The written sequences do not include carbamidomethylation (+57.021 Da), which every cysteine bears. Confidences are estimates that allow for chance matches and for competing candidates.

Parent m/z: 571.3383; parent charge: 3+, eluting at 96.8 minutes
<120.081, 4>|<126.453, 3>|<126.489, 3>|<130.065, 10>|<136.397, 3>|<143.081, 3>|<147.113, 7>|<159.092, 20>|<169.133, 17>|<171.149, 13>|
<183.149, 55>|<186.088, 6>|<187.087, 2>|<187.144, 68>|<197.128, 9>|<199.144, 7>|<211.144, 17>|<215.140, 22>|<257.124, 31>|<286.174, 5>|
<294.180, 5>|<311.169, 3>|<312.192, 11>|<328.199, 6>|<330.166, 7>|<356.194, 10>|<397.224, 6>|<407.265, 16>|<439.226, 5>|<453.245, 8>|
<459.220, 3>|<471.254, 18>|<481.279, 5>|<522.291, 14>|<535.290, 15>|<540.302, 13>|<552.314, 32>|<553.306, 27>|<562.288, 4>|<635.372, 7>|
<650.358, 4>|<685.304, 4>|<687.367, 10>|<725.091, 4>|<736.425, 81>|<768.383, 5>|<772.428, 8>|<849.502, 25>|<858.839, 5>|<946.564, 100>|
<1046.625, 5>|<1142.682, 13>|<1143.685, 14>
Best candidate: TIAANVPVPITLDFLK
Confidence in the match: 0.99
Next best: -
Error: +0.6 ppm | Cleavages seen: 11 of 15 | Protein's organism: Sordaria macrospora | Order not fixed by the main ion series: T1-I2, A4-N5, P7-V8, F14-L15
Fragment matches:
- 120.08: Imm-F
- 143.08: int(AA)
- 147.11: y1+
- 183.15: int(PI-CO)
- 186.09: int(AN)
- 187.14: a2+
- 197.13: b2-H2O+
- 211.14: int(PI)
- 215.14: b2+
- 257.12: int(AAN)
- 286.17: b3+
- 294.18: int(PVP)
- 311.17: int(NVP)
- 312.19: int(PIT)
- 330.17: int(TLD)
- 356.19: int(AANV)
- 407.27: y3+
- 453.25: b5-H2O+
- 471.25: b5+
- 522.29: y4+
- 540.30: int(PITLD)
- 552.31: b6-H2O+
- 553.31: b6-NH3+
- 635.37: y5+
- 650.36: b7-NH3+
- 687.37: int(PITLDF)
- 736.43: y6+
- 849.50: y7+
- 946.56: y8+
- 1142.68: y10+
- 1143.69: y10+ isotope

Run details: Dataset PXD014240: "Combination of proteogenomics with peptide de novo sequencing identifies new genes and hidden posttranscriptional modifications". Sample: Sordaria macrospora. Recorded for this sample: strain: R19027 (wild type); genotype: wild type; genome: PRJNA391581; material: mycelium; time: 7 days; medium: BMM liquid medium; method: trypsin digestion, pH 8. Proteins were proteolysed with trypsin.